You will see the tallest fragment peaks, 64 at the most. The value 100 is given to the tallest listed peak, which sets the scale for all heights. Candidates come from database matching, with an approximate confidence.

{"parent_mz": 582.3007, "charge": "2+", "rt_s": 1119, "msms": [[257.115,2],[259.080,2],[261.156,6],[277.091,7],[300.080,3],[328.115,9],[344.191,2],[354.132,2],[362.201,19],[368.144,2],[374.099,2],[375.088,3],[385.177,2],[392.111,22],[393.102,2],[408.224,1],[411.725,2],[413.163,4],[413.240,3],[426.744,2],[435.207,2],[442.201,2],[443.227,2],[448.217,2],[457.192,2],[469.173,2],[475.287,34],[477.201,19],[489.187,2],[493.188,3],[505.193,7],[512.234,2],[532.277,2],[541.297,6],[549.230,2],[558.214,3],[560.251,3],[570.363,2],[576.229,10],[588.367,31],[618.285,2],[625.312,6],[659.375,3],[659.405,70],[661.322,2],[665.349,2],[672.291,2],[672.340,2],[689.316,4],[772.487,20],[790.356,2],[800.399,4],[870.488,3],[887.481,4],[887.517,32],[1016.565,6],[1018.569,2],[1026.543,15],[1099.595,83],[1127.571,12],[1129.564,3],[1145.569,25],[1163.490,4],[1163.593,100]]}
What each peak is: y3 +GGK at 261.16; y4 +T at 362.20; y5 +L at 475.29; y6 +I at 588.37; y7 +A at 659.41; y8 +I at 772.49; y9 +D at 887.52; y10 +E at 1016.57; b3 +M[Oxidation]ED at 392.11; b4 +I at 505.19; b5 +A at 576.23; b6 +I at 689.32; y4-H2O at 344.19; y6-H2O at 570.36; y9-NH3 at 870.49; b3-CH4SO at 328.12; b3-H2O at 374.10; b5-CH4SO at 512.23; b5-H2O at 558.21; b6-CH4SO at 625.31; a4 at 477.20; a6 at 661.32; precursor at 1163.59; int. DIAI at 413.24
Sequences that fit:
1) M[Oxidation]EDIAILTGGK, 0.99
Monoisotopic mass: 1162.5904 Da; Precursor mass error: -3.0 ppm; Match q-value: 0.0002; Precursor neutral mass: 1162.587 Da; Order not fixed by the main ion series: G9-K11

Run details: The analysed material came from Akkermansia muciniphila ATCC BAA-835. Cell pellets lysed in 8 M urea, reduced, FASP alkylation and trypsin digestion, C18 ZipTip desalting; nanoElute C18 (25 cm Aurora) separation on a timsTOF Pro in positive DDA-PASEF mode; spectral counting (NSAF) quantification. Recorded for this sample: strain: ATCC BAA-835; treatment: monoculture; medium: BHI base medium; material: cell pellet; time: 24 h. The protein sample was treated with trypsin for digestion. The experiment used timsTOF Pro as its mass spectrometer.